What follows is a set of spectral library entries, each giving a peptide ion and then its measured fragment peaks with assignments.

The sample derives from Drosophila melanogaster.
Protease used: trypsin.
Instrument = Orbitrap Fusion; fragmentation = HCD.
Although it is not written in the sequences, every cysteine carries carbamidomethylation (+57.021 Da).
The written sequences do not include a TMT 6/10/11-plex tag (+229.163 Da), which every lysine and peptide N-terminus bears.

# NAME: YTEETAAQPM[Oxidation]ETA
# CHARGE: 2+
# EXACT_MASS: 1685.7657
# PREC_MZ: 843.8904
# mass/charge	Height %	Ion
153.102	24
175.119	22
176.159	16
181.097	34
213.087	22
227.102	12
227.959	58
230.169	98	tag ion
245.095	87
277.084	28
310.140	14
326.171	11
342.128	12
346.143	12
365.239	13	a1
374.138	59	int PM[Oxidation]E
376.275	68
378.132	13	int M[Oxidation]ET
393.234	20	b1
411.187	12
453.723	13
458.281	20
475.344	31
487.269	14
494.278	11	b2
500.234	21	y5-CH4SO
564.232	34	y5
623.324	25	b3
715.384	24
724.368	16	a4
744.446	21
752.365	58	b4
800.508	70
835.401	13	b5-H2O
853.414	81	b5
906.440	21	b6-H2O
924.450	100	b6
967.496	13	a7
995.487	69	b7
1124.532	44
Confidence: confident

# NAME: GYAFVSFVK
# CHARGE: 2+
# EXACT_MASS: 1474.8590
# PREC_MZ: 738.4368
# mass/charge	Height %	Ion
113.184	13
120.081	32	Imm-F
146.981	15
187.418	12
227.958	44
230.170	100	tag ion
236.918	16
287.191	23	b1
324.906	16
376.276	39	y1
406.065	15
422.259	21	a2
471.805	13
475.345	27	y2
484.528	12
506.857	13
521.293	57	b3
588.435	14
622.412	22	y3
640.364	19	a4
668.361	56	b4
702.001	14
709.442	35	y4
757.420	16
767.431	22	b5
808.511	15	y5
854.460	25	b6
1026.620	16	y7
1181.576	14
1203.122	15
1219.980	14
1246.697	15
1317.745	24
1491.712	16
Confidence: confident

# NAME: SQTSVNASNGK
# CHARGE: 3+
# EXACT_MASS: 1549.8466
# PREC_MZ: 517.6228
# mass/charge	Height %	Ion
110.071	10
120.081	6
158.092	18	int NA-CO
159.113	8
186.087	11	int NA
209.136	6
214.118	9	int VN
227.960	5
230.170	39	tag ion
250.655	5
264.652	16
286.155	5
290.649	6
294.170	6
299.163	39
308.168	29
317.202	13	b1
334.228	8
376.275	23	y1
417.265	6	a2
433.296	72	y2
445.260	32	b2
459.247	17
502.283	7
528.297	20	b3-H2O
530.313	21	y3-NH3
546.308	40	b3
547.340	62	y3
589.314	5
605.345	19	a4
615.329	59	b4-H2O
617.345	13	y4-NH3
633.340	100	b4
634.373	47	y4
688.381	7	y5-NH3
704.413	19	a5
714.397	11	b5-H2O
732.408	39	b5
819.452	10	y6
846.450	29	b6
Confidence: confident

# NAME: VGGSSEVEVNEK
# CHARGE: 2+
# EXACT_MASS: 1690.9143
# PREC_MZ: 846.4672
# mass/charge	Height %	Ion
146.905	9
159.365	8
175.119	10
188.159	9
195.509	8
217.881	8
227.869	8
227.959	44
230.170	100	tag ion
243.127	8
293.801	7
301.243	24	a1
329.238	25	b1
334.127	8
341.295	7
376.275	35	y1
386.259	9	b2
411.186	9
530.317	8	b4
546.941	8
548.031	8
619.360	16	y3
669.826	9
691.845	9
718.433	12	y4
719.372	8
736.992	8
746.388	27	b6
794.727	8
838.957	9
974.498	21	b8
989.816	8
1073.565	14	b9
1259.023	10
1306.668	9	y10
1316.651	10	b11
1363.688	9	y11
1534.789	18
1536.803	13
1556.952	11
Confidence: confident

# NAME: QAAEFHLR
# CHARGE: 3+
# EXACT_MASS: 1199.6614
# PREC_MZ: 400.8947
# mass/charge	Height %	Ion
110.071	83	Imm-H
120.081	93	Imm-F
156.113	6
158.092	7	y1-NH3
165.620	9
166.061	4
175.119	56	y1
176.160	3
213.134	44	y3^2
223.155	11	int HL-CO
230.170	19	tag ion
247.196	6
251.150	17	int HL
257.139	5	int FH-CO
268.108	7
271.176	8	y2-NH3
285.134	20	int FH
286.669	7	y4^2
288.203	49	y2
330.234	18	a1
358.228	94	b1
390.224	4
396.166	9	int EFH-H2O
398.218	5	int FHL
408.235	13	y3-NH3
414.177	6	int EFH
425.262	49	y3
429.266	100	b2
472.308	12	a3
500.303	53	b3
555.303	4	y4-NH3
572.330	32	y4
601.351	13	a4
629.346	36	b4
683.362	9	y5-H2O
701.372	15	y5
748.419	4	a5
772.409	5	y6
776.414	5	b5
843.447	5	y7
Confidence: confident

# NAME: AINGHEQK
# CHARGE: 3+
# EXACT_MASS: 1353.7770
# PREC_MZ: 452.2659
# mass/charge	Height %	Ion
110.071	100	Imm-H
136.075	2
167.092	6	int GH-CO
173.150	2
195.087	2	int GH
227.963	4
230.170	27	tag ion
237.097	7
265.093	4
273.212	4	a1
281.125	2
301.207	12	b1
339.200	12
347.713	15
361.711	3	b5^2
367.711	2
376.275	20	y1
386.296	3	a2
396.716	2
414.291	9	b2
426.232	2	b6^2
435.224	2
440.247	3
473.327	9
485.804	2
487.307	8	y2-NH3
500.339	3	a3
504.334	18	y2
528.334	16	b3
536.327	4
536.828	8
557.360	8	a4
566.273	2
585.355	43	b4
615.366	5	y3-H2O
633.375	23	y3
694.418	4	a5
722.412	2	b5
770.439	2	y4
914.521	2
Confidence: confident